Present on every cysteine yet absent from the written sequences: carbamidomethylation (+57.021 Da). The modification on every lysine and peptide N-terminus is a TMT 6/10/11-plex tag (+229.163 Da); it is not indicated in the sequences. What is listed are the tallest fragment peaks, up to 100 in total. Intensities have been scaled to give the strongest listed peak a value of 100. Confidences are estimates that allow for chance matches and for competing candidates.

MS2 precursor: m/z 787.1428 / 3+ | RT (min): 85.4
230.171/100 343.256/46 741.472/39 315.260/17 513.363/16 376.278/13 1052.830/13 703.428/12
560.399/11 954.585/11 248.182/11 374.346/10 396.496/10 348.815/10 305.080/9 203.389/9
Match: IIGIDVNPDKFEIAK
ID confidence: 90%
Modified residues: only the fixed ones
Formula: C101[13C]12H186N21[15N]3O29
Monoisotopic mass: 2358.4131 Da
Intensity explained: 79%
Source protein: S-(hydroxymethyl)glutathione dehydrogenase (adh5, Q6NXA6)
Protein's organism: Danio rerio
Observed mass: 2358.407 Da
Assignments: 230.171 is tag ion, 315.260 is a1, 343.256 is b1, 376.278 is y1, 513.363 is b3, 560.399 is y3, 703.428 is y8^2, 741.472 is b5, 954.585 is b7

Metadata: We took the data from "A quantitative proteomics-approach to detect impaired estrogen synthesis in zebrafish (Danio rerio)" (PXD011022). Source species: Danio rerio. Experimental condition: material: testis; time: 21 days exposure. Digested with trypsin. These spectra were measured on Q Exactive.